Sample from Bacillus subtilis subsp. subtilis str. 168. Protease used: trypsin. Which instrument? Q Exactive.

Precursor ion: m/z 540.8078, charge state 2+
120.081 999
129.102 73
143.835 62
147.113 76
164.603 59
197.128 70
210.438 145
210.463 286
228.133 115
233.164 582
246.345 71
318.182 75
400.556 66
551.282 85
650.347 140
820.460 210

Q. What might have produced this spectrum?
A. LFGIVQFEK
How sure: confident

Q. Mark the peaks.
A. Imm-F = 120.08 | a2+ = 233.16 | y7+ = 820.46 | y5+ = 650.35 | int. VQ = 228.13 | y4+ = 551.28 | y1+ = 147.11 | b3+ = 318.18 | y1-H2O+ = 129.10

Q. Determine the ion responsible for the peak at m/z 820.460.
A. m/z 820.460 = y7+; the last 7 residues (GIVQFEK), charge 1+.

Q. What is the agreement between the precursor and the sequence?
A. The theoretical value, m/z 540.8080, yields a relative error of -0.4 ppm.

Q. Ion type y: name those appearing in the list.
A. y1, y4, y5 and y7.

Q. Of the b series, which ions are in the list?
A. b3.